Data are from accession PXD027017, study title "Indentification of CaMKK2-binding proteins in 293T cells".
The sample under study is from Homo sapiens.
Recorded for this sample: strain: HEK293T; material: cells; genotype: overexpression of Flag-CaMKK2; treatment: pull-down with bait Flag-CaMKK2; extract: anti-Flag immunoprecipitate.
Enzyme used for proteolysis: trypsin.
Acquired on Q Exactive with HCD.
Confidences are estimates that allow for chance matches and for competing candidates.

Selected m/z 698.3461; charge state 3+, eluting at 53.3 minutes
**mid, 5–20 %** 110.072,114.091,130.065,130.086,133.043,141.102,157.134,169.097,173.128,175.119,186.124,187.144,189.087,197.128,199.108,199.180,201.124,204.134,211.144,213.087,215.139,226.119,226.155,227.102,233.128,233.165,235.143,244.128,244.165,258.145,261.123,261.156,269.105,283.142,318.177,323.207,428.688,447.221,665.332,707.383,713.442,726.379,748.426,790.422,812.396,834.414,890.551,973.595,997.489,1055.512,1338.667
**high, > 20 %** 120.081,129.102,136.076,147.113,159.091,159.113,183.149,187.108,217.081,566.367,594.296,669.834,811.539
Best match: NH[+57.0215]TLALTETGSVFAFGENK (0.20); alternatively [+57.0215]-NHTLALTETGSVFAFGENK (0.15)
Measured neutral mass: 2092.016 Da
What each peak is under the best match: y1 147.113, y2 261.156, y4 447.221, y6 665.332, y7 812.396, y10 1055.512, b5 594.296, b6 707.383, y1-H2O 129.102, y1-NH3 130.086, y2-NH3 244.128, b7-H2O 790.422, Imm-H 110.072, Imm-F 120.081